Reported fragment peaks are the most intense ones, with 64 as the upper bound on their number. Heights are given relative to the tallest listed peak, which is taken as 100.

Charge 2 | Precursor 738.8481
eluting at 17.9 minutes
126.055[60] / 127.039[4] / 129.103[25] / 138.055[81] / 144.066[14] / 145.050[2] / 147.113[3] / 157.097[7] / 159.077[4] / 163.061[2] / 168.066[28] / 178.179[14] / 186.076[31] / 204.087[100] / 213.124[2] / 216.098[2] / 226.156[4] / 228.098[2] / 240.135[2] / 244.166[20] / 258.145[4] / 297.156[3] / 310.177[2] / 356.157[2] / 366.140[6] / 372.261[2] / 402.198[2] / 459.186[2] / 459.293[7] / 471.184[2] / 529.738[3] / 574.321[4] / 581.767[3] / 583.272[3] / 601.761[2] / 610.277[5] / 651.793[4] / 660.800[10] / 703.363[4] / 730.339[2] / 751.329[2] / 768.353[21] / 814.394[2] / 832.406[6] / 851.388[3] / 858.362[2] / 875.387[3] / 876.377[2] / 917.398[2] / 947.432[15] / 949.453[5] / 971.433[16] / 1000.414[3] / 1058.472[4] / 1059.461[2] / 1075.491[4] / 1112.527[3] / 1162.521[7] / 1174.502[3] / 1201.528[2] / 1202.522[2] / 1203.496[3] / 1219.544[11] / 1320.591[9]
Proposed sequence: GVTGSQDEEDSKPK
Match probability: 99%
Modified residues: none | Calculated monoisotopic mass: 1475.6740 Da | Precursor error: +5.2 ppm | Share of listed intensity explained: 29% | Cleavages seen: 12 of 13 | Protein match: Calnexin (Canx, P35564) | Protein positions: 559-572 | Taxon: Mus musculus
Ion assignments: y1 147.113 | y2 244.166 | y3 372.261 | y4 459.293 | y5 574.321 | y6 703.363 | y7 832.406 | y8 947.432 | y9 1075.491 | y10 1162.521 | y10(2+) 581.767 | y11 1219.544 | y11(2+) 610.277 | y12 1320.591 | y12(2+) 660.800 | b2 157.097 | b3 258.145 | b5 402.198 | y2-H2O 226.156 | y7-H2O 814.394 | y9-NH3 1058.472 | y9-NH3(2+) 529.738 | y11-H2O 1201.528 | y11-NH3 1202.522 | y11-NH3(2+) 601.761 | y12-H2O(2+) 651.793 | b3-H2O 240.135 | b4-H2O 297.156 | a2 129.103 | prec-NH3(2+) 730.339

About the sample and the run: Sample conditions: organism: Mus musculus; material: brain; treatment: sialidase. Digested with trypsin. Which instrument and fragmentation? Orbitrap Fusion Lumos and HCD.